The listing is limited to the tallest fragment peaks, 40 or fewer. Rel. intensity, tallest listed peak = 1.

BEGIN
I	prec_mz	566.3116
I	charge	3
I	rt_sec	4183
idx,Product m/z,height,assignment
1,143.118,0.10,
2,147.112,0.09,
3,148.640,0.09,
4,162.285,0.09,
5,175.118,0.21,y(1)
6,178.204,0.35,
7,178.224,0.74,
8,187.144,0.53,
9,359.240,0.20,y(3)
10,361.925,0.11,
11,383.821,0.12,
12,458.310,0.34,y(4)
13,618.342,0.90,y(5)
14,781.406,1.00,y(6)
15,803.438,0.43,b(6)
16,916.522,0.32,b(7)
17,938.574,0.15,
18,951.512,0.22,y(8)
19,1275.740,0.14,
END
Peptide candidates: {"LK[GG]VYQGLYC[Carbamidomethyl]VAIR": "99%"}
Modified residues: a diglycine remnant of ubiquitin on K2 and carbamidomethylation on C9
Calculated mass: 1695.9130 Da
Error: -0.0 ppm
Matched intensity: 59%
Bond coverage: 7 of 12
Protein match: 26S proteasome non-ATPase regulatory subunit 6 (PSMD6, Q15008)
Position in protein: 180-192
Organism: Homo sapiens
Observed mass: 1695.913 Da

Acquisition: Species sampled: Homo sapiens. The sample: strain: HEK293T; material: cells; genotype: mysterin RING finger mutant (H4014N) overexpression; extract: K-ε-GG ubiquitin remnant peptide enrichment. The digest was prepared with trypsin. Fragment spectra were generated by HCD and measured on Orbitrap Fusion Lumos.